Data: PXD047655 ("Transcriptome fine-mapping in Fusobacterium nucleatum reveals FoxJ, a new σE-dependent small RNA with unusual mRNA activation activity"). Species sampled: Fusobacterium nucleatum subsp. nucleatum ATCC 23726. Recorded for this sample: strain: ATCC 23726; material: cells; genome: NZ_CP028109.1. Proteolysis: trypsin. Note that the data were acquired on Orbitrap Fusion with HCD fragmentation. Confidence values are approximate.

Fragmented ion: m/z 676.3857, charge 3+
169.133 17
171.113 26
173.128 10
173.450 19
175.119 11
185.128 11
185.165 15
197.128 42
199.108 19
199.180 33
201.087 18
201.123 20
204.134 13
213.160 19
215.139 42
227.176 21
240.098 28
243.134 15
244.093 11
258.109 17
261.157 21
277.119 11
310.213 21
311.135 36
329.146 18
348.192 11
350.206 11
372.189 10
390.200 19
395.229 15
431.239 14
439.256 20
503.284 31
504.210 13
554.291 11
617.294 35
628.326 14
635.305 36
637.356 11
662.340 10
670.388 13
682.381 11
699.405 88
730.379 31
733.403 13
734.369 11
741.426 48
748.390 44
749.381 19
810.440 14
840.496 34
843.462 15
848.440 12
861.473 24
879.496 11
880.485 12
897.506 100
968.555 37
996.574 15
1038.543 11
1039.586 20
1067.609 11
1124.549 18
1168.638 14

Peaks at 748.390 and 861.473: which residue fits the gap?
A difference of 113.083 is observed; it matches leucine or isoleucine (L/I), residue mass 113.084.

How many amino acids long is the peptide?
19 residues long.

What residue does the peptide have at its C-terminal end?
It is lysine (K).

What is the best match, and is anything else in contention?
  ISEASFIIVAVPTPVLENK (confidence 0.99)

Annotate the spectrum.
169.133: internal VP-28
171.113: internal VA
173.128: a2
185.165: internal IV-28
197.128: internal VP
199.108: internal PT
199.180: internal II-28
201.087: internal EA
201.123: b2
213.160: internal IV
215.139: internal LE-28
227.176: internal II
243.134: internal LE
244.093: internal EN
261.157: y2
310.213: internal PVL
348.192: internal SFI
350.206: y6(2+)
372.189: y3-18
390.200: y3
395.229: internal VPTP
439.256: internal PVLE
503.284: y4
617.294: b6-18
635.305: b6
637.356: internal PTPVLE
670.388: prec-18(3+)
682.381: y6-17
699.405: y6
730.379: b7-18
748.390: b7
840.496: y16-18(2+)
843.462: b8-18
861.473: b8
879.496: y8-18
880.485: y8-17
897.506: y8
996.574: y9
1067.609: y10